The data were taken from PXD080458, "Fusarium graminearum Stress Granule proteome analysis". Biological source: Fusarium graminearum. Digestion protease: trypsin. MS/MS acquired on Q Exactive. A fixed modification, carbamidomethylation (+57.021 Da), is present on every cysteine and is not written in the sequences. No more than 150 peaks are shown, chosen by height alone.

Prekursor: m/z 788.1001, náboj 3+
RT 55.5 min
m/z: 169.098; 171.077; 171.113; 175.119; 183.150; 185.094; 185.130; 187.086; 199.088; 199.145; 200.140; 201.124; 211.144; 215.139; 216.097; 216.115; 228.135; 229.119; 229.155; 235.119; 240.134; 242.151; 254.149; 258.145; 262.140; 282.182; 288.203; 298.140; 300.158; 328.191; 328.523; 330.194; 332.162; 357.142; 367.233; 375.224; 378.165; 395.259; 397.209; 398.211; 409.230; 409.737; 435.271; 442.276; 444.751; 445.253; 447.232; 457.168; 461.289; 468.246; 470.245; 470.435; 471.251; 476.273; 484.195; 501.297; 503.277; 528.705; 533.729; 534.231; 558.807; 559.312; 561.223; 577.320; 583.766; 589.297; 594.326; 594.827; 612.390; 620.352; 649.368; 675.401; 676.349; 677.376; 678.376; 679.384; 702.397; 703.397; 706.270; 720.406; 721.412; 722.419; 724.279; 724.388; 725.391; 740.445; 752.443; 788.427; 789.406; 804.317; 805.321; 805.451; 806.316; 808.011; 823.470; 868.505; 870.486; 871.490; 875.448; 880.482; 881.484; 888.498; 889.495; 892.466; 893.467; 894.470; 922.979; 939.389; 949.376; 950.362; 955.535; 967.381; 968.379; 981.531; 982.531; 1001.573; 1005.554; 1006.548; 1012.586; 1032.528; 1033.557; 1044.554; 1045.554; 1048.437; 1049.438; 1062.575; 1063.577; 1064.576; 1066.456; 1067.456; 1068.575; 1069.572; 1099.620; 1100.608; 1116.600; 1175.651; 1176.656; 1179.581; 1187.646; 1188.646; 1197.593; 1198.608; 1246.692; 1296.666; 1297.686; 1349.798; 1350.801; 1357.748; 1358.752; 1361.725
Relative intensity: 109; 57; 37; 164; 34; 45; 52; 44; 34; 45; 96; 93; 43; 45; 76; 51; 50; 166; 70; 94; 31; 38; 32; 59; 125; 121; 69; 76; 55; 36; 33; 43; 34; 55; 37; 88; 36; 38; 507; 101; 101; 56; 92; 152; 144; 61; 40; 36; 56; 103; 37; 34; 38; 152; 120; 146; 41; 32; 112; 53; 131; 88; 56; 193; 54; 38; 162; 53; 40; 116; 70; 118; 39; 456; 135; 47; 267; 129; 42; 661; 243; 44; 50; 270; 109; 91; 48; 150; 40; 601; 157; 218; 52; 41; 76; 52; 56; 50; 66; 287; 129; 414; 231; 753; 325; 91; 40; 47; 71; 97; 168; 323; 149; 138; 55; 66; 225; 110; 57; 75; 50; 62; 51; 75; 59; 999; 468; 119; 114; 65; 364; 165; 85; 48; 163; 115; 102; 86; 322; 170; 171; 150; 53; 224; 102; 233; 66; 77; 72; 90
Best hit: HPILSTAPAIDAIGISQGGQFLR
Confidence in the match: 0.99
Close rivals: none
Mods: none
Calculated mass: 2361.2805 Da
Intensity explained: 55%
Cleavages seen: 17 of 22
From protein: Palmitoyl-protein thioesterase 1 (FUG_LOCUS89228, A0A2H3HNP3)
Location: 104-126
Matched peaks:
169.098 → internal-AP
171.113 → internal-IG
175.119 → y1
183.150 → internal-PI-CO
185.130 → internal-AI
201.124 → internal-LS
211.144 → internal-PI
216.097 → internal-SQ
229.119 → internal-ID
235.119 → b2
240.134 → internal-APA
242.151 → internal-AIG
258.145 → internal-GIS
282.182 → internal-PAI
288.203 → y2
300.158 → internal-AID
330.194 → b3-H2O
397.209 → internal-PAID
398.211 → internal-PAID M+1
409.230 → b8²⁺
435.271 → y3
444.751 → b9²⁺
445.253 → b9²⁺ M+1
461.289 → b4
468.246 → internal-PAIDA
501.297 → b10²⁺
503.277 → y9²⁺
558.807 → b11²⁺
559.312 → b11²⁺ M+1
594.326 → b12²⁺
594.827 → b12²⁺ M+1
620.352 → y5
649.368 → b6
677.376 → y6
678.376 → y6 M+1
679.384 → y6 M+2
702.397 → b7-H2O
703.397 → b7-H2O M+1
720.406 → b7
721.412 → b7 M+1
722.419 → b7 M+2
870.486 → b9-H2O
871.490 → b9-H2O M+1
875.448 → y8-NH3
888.498 → b9
889.495 → b9 M+1
892.466 → y8
893.467 → y8 M+1
894.470 → y8 M+2
1001.573 → b10
1005.554 → y9
1044.554 → y10-H2O
1045.554 → y10-H2O M+1
1062.575 → y10
1063.577 → y10 M+1
1064.576 → y10 M+2
1116.600 → b11
1175.651 → y11
1176.656 → y11 M+1
1187.646 → b12
1188.646 → b12 M+1
1246.692 → y12
1357.748 → b14
1358.752 → b14 M+1
1361.725 → y13